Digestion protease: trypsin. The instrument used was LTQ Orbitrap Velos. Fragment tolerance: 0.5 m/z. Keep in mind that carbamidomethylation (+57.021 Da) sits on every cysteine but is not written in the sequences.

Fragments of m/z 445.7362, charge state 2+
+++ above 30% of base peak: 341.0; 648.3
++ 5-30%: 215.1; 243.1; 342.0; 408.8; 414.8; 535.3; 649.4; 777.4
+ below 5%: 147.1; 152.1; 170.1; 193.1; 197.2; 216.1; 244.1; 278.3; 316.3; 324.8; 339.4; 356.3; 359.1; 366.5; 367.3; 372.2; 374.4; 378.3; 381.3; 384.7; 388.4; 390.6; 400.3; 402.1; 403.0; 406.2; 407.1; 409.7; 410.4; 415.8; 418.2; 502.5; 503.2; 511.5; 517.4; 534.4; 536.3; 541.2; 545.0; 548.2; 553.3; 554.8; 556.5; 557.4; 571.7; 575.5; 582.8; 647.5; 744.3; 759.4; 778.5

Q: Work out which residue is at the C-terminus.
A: Lysine, written K.

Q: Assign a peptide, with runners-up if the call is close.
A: LEIEQMK
Posterior probability: 0.99

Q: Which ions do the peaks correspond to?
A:
| m/z | ion |
|---|---|
| 278.3 | y2 |
| 406.2 | y3 |
| 535.3 | y4 |
| 648.3 | y5 |
| 777.4 | y6 |
| 243.1 | b2 |
| 356.3 | b3 |
| 759.4 | y6-H2O |
| 215.1 | a2 |
| 536.3 | y4 M+1 |
| 649.4 | y5 M+1 |
| 778.5 | y6 M+1 |

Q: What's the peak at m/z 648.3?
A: m/z 648.3 = y5; the last 5 residues (IEQMK), charge 1+.

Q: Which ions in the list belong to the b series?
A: b2 and b3.

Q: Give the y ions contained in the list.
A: y2, y3, y4, y5 and y6.

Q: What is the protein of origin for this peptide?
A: Collagen alpha-1(V) chain (COL5A1, P20908), residues 1620 to 1626.